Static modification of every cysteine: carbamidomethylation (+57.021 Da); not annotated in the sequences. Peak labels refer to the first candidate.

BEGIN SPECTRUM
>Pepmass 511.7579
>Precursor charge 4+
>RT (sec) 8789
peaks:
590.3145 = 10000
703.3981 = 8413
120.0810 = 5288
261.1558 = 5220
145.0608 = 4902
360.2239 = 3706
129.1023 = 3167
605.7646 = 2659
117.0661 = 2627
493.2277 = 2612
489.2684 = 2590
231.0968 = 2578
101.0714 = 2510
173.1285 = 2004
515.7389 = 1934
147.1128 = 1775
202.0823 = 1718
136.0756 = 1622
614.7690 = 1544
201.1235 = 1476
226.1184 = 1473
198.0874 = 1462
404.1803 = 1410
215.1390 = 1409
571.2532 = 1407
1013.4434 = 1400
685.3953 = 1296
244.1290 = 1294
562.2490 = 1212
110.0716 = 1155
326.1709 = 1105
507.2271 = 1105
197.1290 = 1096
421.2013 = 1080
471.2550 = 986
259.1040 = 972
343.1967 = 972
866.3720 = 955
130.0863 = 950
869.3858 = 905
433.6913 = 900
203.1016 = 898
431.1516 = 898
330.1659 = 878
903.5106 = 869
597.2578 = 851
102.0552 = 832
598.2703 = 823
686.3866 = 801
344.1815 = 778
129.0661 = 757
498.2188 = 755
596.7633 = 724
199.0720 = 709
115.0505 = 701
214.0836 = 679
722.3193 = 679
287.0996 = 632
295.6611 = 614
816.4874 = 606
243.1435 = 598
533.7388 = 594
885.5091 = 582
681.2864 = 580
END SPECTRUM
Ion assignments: 147.1128 y1 +K, 261.1558 y2 +N, 360.2239 y3 +V, 489.2684 y4 +E, 590.3145 y5 +T, 295.6611 y5²⁺, 703.3981 y6 +L, 816.4874 y7 +L, 903.5106 y8 +S, 145.0608 b2 +SG, 202.0823 b3 +G, 259.1040 b4 +G, 431.1516 b6 +GD, 866.3720 b10, 433.6913 b10²⁺, 1013.4434 b11 +F, 507.2271 b11²⁺, 571.2532 b12²⁺ +Q, 614.7690 b13²⁺ +S, 129.1023 y1-H2O, 130.0863 y1-NH3, 243.1435 y2-H2O, 244.1290 y2-NH3, 343.1967 y3-NH3, 471.2550 y4-H2O, 885.5091 y8-H2O, 498.2188 b11-H2O²⁺, 562.2490 b12-H2O²⁺, 605.7646 b13-H2O²⁺, 117.0661 a2, 115.0505 int. GG, 173.1285 int. SL-CO, 197.1290 int. LT-H2O, 201.1235 int. SL, 203.1016 int. TE-CO, 215.1390 int. LT, 231.0968 int. TE, 287.0996 int. GGGD, 326.1709 int. LTE-H2O, 330.1659 int. TEV, 344.1815 int. LTE, 101.0714 imm(Q), 102.0552 imm(E), 110.0716 imm(H), 120.0810 imm(F)
Candidate: SGGGGDIHQGFQSLLTEVNK
Conf.: 99%
Also possible: n/a
Molecular formula: C87H138N26O31 | Calculated monoisotopic mass: 2043.0021 Da | Error: +0.2 ppm

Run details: The biological material was derived from Homo sapiens. Sample conditions: material: colorectal tissue, microdissected cells (FFPE); clinical group: adenoma. The peptides come from proteins digested with trypsin. Ions fragmented via HCD.